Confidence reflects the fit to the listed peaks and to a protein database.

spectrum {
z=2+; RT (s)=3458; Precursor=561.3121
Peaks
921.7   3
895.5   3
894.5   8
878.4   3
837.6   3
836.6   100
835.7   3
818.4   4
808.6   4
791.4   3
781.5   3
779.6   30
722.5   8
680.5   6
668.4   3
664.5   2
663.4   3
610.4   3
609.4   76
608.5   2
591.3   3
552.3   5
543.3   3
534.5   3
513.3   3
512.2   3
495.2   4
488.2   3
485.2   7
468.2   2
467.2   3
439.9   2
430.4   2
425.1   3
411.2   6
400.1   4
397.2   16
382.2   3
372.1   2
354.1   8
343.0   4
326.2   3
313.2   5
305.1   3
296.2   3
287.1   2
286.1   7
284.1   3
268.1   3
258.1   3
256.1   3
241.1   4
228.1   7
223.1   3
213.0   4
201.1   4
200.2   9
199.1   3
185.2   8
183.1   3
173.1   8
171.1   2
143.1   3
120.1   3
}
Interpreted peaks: {"b2": 173.1, "y1": 185.2, "a3": 258.1, "b3-H2O": 268.1, "b3": 286.1, "b5-H2O": 382.2, "y3": 397.2, "b5": 400.1, "y4": 512.2, "b6": 513.3, "y5-H2O": 591.3, "y5": 609.4, "y6": 722.5, "y7": 779.6, "y8-H2O": 818.4, "y8": 836.6, "y8 M+1": 837.6}
Likeliest peptide: DGLGGLPDIVR[Label:13C(6)15N(4)] (0.99)
Mods: a heavy SILAC label on R11; Calculated monoisotopic mass: 1120.6116 Da; Precursor error: -1.7 ppm; Share of listed intensity explained: 62%; Bonds covered: 8 of 10; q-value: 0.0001; Protein: Ubiquitin carboxyl-terminal hydrolase 5 (USP5, P45974); Species: Homo sapiens; Residues whose order the peaks leave open: D1-G2, I9-V10

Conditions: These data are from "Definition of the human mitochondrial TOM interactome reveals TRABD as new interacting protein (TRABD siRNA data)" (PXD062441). The sample material stems from Homo sapiens. The study maps the human mitochondrial TOM complex interactome and identifies TRABD as a new interactor. In this dataset, HEK293 cells were treated with TRABD siRNA or non-targeting siRNA, SILAC labelled, and lysates were mixed to measure the effect of TRABD knockdown on the cellular proteome, in four biological replicates with a label switch. Recorded for this sample: strain: HEK293 Flp-In T-REx; material: whole cell lysate; medium: SILAC DMEM high glucose with 10% dialyzed FBS; time: 72 h after siRNA transfection; silac mix: TRABD siRNA versus non-targeting siRNA. Peptides were generated by digestion with trypsin. Precursors were fragmented using HCD; instrument: Orbitrap Ascend. MS2 resolution: low (0.5 m/z tolerance).